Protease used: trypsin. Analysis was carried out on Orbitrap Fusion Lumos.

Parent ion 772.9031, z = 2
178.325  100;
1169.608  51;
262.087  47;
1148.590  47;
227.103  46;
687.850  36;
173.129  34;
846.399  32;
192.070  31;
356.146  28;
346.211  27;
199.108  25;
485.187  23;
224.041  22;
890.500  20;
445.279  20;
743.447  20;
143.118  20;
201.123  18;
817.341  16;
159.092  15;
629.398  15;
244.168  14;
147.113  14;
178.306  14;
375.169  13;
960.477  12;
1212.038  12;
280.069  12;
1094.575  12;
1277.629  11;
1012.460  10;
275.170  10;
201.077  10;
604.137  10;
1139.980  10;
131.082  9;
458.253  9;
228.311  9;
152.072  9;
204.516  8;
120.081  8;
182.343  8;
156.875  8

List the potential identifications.
GLPEEEFNALVAQK 0.99

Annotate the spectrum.
120.081 immonium F; 143.118 a2+; 147.113 y1+; 275.170 y2+; 346.211 y3+; 356.146 int(PEE); 445.279 y4+; 485.187 int(PEEE); 629.398 y6+; 687.850 y12++; 743.447 y7+; 890.500 y8+; 1148.590 y10+; 1277.629 y11+

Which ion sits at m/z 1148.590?
The ion at m/z 1148.590 is y10+, corresponding to the last 10 residues (EEFNALVAQK), charge 1+.